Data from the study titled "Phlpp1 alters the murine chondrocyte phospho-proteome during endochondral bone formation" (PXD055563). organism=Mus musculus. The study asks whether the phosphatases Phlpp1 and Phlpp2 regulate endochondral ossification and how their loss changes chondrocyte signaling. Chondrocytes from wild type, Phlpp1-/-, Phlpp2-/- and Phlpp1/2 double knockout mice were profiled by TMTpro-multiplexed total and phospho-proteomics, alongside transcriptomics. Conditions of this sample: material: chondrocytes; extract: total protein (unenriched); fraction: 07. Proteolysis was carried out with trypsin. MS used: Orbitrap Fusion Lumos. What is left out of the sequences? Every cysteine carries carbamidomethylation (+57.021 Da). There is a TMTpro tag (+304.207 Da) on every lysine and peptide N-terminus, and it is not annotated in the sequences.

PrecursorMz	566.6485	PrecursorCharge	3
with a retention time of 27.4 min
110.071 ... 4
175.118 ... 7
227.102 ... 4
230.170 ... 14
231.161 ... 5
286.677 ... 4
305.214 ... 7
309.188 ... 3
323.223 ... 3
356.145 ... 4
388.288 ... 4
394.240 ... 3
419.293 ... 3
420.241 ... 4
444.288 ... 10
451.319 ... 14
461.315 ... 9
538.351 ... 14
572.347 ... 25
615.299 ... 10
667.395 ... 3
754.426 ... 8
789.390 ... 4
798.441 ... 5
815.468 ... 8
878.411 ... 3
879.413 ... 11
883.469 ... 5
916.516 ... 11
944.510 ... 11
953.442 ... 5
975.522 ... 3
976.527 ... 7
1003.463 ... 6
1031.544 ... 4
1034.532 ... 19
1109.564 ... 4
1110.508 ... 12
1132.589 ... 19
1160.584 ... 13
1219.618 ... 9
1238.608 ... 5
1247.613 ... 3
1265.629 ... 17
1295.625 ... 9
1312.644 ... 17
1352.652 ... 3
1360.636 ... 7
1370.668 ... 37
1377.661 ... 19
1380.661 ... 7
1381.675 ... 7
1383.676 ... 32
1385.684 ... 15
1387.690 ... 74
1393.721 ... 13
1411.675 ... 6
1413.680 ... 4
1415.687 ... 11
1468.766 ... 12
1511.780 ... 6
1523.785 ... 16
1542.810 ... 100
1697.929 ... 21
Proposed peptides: {"RQPEESESK": "99%"}
Monoisotopic mass: 1696.9241 Da
Error: -0.3 ppm
Intensity explained: 27%
Bonds covered: 7 of 8
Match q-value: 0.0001
Observed mass: 1696.924 Da
Stretches of unproven order: P3-E4
Peak identities: {"451.32": "y(1)", "538.35": "y(2)", "667.40": "y(3)", "754.43": "y(4)", "883.47": "y(5)", "1109.56": "y(7)", "461.32": "b(1)", "231.16": "b(1)(2+)", "815.47": "b(4)", "944.51": "b(5)", "1031.54": "b(6)", "1160.58": "b(7)", "1247.61": "b(8)", "1219.62": "y(8)-18", "572.35": "b(2)-17", "286.68": "b(2)-17(2+)", "798.44": "b(4)-17", "916.52": "a(5)", "1132.59": "a(7)", "1697.93": "precursor", "356.15": "int(PEE)", "305.21": "intact tag"}